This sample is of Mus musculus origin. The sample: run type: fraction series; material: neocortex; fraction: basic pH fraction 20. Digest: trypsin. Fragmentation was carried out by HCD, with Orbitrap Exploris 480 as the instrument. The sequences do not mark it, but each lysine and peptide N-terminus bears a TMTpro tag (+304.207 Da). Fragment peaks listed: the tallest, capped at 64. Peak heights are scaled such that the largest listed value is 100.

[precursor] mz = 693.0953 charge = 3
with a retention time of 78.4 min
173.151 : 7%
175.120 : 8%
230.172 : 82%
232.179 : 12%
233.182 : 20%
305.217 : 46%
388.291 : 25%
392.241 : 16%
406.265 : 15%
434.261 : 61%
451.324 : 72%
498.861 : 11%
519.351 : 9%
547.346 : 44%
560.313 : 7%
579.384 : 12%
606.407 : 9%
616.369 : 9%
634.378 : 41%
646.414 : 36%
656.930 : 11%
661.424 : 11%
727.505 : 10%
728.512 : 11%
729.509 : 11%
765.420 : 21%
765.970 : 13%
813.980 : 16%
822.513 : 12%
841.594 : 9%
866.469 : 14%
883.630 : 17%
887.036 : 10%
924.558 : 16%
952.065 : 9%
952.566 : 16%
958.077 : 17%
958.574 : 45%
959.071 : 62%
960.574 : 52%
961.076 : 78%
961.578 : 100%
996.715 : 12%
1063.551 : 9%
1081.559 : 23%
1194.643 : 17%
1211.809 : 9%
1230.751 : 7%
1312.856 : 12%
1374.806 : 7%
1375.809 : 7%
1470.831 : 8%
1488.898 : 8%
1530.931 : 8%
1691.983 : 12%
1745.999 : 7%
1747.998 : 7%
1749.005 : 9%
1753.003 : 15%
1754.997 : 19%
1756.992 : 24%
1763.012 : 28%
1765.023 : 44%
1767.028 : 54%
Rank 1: ELSMTSQLKK
Estimated confidence: very high, 99%
Calculated monoisotopic mass: 2076.2434 Da | Precursor error: +9.9 ppm | Backbone bonds with an ion: 8 of 9 | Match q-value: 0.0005 | Source protein: CST complex subunit STN1 (Stn1, Q8K2X3) | Location: 116-125 | Neutral mass: 2076.264 Da
Fragment matches:
173.151 : 7% n/a
175.120 : 8% n/a
230.172 : 82% n/a
232.179 : 12% n/a
233.182 : 20% n/a
305.217 : 46% tag ion
388.291 : 25% n/a
392.241 : 16% n/a
406.265 : 15% a1
434.261 : 61% b1
451.324 : 72% y1
498.861 : 11% y3^2
519.351 : 9% a2
547.346 : 44% b2
560.313 : 7% n/a
579.384 : 12% n/a
606.407 : 9% y5^2
616.369 : 9% b3-H2O
634.378 : 41% b3
646.414 : 36% n/a
656.930 : 11% y6^2
661.424 : 11% n/a
727.505 : 10% n/a
728.512 : 11% n/a
729.509 : 11% n/a
765.420 : 21% b4
765.970 : 13% y8^2
813.980 : 16% b9^2
822.513 : 12% y9^2
841.594 : 9% n/a
866.469 : 14% b5
883.630 : 17% y2
887.036 : 10% n/a
924.558 : 16% n/a
952.065 : 9% n/a
952.566 : 16% n/a
958.077 : 17% n/a
958.574 : 45% n/a
959.071 : 62% n/a
960.574 : 52% n/a
961.076 : 78% n/a
961.578 : 100% n/a
996.715 : 12% y3
1063.551 : 9% b7-H2O
1081.559 : 23% b7
1194.643 : 17% b8
1211.809 : 9% y5
1230.751 : 7% n/a
1312.856 : 12% y6
1374.806 : 7% n/a
1375.809 : 7% n/a
1470.831 : 8% n/a
1488.898 : 8% n/a
1530.931 : 8% y8
1691.983 : 12% n/a
1745.999 : 7% n/a
1747.998 : 7% n/a
1749.005 : 9% n/a
1753.003 : 15% n/a
1754.997 : 19% n/a
1756.992 : 24% n/a
1763.012 : 28% n/a
1765.023 : 44% n/a
1767.028 : 54% n/a